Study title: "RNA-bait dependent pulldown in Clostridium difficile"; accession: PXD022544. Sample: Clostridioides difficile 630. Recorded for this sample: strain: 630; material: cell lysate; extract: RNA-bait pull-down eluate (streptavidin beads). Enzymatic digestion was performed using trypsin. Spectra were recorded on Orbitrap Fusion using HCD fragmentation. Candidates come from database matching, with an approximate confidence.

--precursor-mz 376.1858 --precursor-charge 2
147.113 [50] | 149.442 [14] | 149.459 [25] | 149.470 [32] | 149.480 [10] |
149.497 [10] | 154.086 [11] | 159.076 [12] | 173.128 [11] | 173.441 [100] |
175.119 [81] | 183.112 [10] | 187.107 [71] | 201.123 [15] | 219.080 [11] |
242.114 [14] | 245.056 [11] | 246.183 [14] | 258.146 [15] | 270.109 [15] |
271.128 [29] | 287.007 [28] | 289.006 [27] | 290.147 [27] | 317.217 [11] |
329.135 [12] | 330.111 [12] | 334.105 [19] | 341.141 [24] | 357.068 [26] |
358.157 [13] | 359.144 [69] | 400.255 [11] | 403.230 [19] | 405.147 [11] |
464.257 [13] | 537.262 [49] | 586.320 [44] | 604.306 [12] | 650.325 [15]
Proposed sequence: TGEM(ox)AVK
Estimated confidence: probable, 90%
Elemental formula: C30H54N8O12S; Matched intensity: 18%; Backbone bonds with an ion: 6 of 6; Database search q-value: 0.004; From protein: ABC-type transport system, sugar-family extracellular solute-binding protein (CD630_08730, Q18A65); Protein's organism: Clostridioides difficile; Residues the ladder does not order: none
Peaks accounted for: y1+ 147.11 | y6-CH4SO+ 586.32 | y6+ 650.33 | b3-H2O+ 270.11 | y2+ 246.18 | y4+ 464.26 | b2+ 159.08 | y4-CH4SO+ 400.26 | y3+ 317.22